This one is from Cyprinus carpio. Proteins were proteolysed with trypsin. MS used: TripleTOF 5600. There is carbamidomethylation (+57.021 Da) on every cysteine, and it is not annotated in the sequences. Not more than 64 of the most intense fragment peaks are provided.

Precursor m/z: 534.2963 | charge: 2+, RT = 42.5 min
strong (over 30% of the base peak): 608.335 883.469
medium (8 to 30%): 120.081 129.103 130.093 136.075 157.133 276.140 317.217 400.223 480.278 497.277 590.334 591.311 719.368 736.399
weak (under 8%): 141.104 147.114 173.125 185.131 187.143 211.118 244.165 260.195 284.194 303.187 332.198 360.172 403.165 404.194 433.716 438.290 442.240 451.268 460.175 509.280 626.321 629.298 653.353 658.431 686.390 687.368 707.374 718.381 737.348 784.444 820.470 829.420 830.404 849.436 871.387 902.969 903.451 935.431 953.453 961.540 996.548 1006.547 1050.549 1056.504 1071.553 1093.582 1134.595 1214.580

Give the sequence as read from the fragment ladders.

Neutral precursor mass: 1066.578 Da, from m/z 534.2963 at charge 2+.

y series, C-terminal end first, starting from the mass of water plus a proton (19.018):
y1 147.114: +128.096 = K
y2 260.195: +113.081 = L/I
y3 317.217: +57.022 = G
y4 480.278: +163.061 = Y
y5 608.335: +128.057 = Q
y6 736.399: +128.064 = Q
y7 883.469: +147.070 = F
y8 996.548: +113.079 = L/I
What remains between the final y ion and the whole peptide (MH+)? 71.04 = A

b ions, from the N-terminus, starting at a proton (1.007):
b2 185.131: +184.124 = tentatively A + L/I, order unknown
b3 332.198: +147.067 = F

Matched to ALFQQYGLK, 1066.581 Da calc. The steps do not tell L from I, so the letters chosen there are not shown by the ladders.

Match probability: 0.99
Marked peaks: 883.469 = y7, 608.335 = y5, 736.399 = y6, 719.368 = y6-NH3, 129.103 = y1-H2O, 120.081 = imm(F), 157.133 = a2, 591.311 = y5-NH3, 480.278 = y4, 317.217 = y3, 136.075 = imm(Y), 332.198 = b3, 147.114 = y1, 404.194 = internal-FQQ, 185.131 = b2, 433.716 = y7-NH3^2, 442.240 = y7^2, 260.195 = y2, 996.548 = y8